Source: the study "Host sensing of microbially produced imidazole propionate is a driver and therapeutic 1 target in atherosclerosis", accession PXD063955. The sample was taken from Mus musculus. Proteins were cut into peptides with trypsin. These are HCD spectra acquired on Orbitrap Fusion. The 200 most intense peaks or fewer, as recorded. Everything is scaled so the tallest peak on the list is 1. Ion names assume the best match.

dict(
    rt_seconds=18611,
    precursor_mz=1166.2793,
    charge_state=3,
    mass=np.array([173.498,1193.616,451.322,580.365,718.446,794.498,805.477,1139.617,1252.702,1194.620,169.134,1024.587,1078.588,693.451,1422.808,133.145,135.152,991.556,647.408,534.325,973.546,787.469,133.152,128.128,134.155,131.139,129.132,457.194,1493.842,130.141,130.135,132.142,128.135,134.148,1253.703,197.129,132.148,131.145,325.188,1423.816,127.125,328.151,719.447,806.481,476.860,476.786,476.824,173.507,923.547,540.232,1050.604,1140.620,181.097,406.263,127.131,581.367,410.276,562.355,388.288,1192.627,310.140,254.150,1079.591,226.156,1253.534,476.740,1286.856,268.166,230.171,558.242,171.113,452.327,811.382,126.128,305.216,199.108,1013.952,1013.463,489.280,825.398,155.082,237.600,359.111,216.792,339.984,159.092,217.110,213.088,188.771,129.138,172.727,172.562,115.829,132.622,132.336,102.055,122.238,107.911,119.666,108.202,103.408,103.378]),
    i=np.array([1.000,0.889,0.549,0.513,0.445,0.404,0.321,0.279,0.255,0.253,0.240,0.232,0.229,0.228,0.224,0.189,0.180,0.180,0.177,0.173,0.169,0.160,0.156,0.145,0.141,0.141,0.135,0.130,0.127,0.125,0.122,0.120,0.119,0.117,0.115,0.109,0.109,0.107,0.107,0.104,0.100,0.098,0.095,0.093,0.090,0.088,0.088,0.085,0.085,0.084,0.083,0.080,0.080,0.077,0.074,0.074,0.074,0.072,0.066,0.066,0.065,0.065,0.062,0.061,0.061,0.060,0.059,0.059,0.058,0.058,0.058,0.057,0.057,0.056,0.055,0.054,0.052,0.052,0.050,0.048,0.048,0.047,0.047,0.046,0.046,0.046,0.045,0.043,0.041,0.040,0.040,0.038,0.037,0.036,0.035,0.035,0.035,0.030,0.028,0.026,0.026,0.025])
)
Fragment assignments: y1+ (451.322), y2+ (580.365), y3+ (693.451), y4+ (794.498), y5+ (923.547), y6+ (1024.587), y7+ (1139.617), y8+ (1252.702), y10+ (1422.808), y11+ (1493.842), b1+ (406.263), b2+ (534.325), b3+ (647.408), b4+ (718.446), b5+ (805.477), b6+ (991.556), b7+ (1078.588), b8+ (1193.616), y2-H2O+ (562.355), b5-H2O+ (787.469), b6-H2O+ (973.546), GP internal (155.082), PV-CO internal (169.134), VA internal (171.113), PT-H2O internal (181.097), PV internal (197.129), PT internal (199.108), DP internal (213.088), GPV internal (254.150), PVA internal (268.166), PTE-H2O internal (310.140), GPVA internal (325.188), PTE internal (328.151), PTEE internal (457.194), PTEET internal (558.242), imm E (102.055), imm W (159.092), whole tag (305.216), reporter ion (126.128), reporter ion (127.125), reporter ion (127.131), reporter ion (128.128), reporter ion (128.135), reporter ion (129.132), reporter ion (129.138), reporter ion (130.135), reporter ion (130.141), reporter ion (131.139), reporter ion (131.145), reporter ion (132.142), reporter ion (132.148), reporter ion (133.145), reporter ion (133.152), reporter ion (134.148), reporter ion (134.155), reporter ion (135.152), y1+ 13C (452.327), y2+ 13C (581.367), b4+ 13C (719.447), b5+ 13C (806.481), b7+ 13C (1079.591), y7+ 13C (1140.620), b8+ 13C (1194.620), y8+ 13C (1253.703), y10+ 13C (1423.816)
Candidate: (+304.21)-TQLASWSDPTEETGPVAGILDTETLEK(+304.21)
Probability correct: 99%
Chemical formula: C141[13C]14H248N32[15N]4O54
Monoisotopic mass: 3495.8118 Da
Mass error: +1.2 ppm
Matched intensity: 78%
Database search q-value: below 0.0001
Taxon: Mus musculus
Residues the ladder does not order: P9-V16, G18-I19